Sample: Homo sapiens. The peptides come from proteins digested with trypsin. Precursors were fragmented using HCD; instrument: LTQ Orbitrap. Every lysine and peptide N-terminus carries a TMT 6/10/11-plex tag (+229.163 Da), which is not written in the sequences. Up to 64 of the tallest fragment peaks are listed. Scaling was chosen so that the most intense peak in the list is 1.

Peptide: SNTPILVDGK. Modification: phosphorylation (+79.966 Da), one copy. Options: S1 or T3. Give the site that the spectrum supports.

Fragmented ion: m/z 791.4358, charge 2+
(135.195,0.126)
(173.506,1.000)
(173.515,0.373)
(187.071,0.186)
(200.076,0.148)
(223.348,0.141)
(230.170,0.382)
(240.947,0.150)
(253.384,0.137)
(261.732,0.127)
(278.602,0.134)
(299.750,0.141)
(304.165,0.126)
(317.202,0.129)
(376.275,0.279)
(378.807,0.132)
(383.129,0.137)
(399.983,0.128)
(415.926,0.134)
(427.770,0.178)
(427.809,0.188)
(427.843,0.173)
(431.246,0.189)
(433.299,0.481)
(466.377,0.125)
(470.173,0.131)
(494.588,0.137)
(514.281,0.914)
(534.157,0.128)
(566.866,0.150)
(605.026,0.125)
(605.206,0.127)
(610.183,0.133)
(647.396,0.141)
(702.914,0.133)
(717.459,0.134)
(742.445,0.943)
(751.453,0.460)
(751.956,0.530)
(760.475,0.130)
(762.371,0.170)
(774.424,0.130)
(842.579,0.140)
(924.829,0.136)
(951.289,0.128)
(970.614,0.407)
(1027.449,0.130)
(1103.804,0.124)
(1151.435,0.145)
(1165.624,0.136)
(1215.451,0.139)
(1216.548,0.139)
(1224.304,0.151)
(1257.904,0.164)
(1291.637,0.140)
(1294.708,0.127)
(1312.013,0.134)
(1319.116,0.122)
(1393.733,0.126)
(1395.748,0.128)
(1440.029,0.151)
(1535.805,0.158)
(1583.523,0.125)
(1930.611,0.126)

The modification is assigned to T3: SNT[+79.9663]PILVDGK. A modification at T3 accounts for b1 at 317.202 and b2 at 431.246, whereas one at S1 does not.

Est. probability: 0.99
Assigned peaks:
230.170,tag ion
317.202,b1
376.275,y1
431.246,b2
433.299,y2
514.281,b3-H3PO4
647.396,y4
742.445,p-H3PO4(2+)
760.475,y5
970.614,y7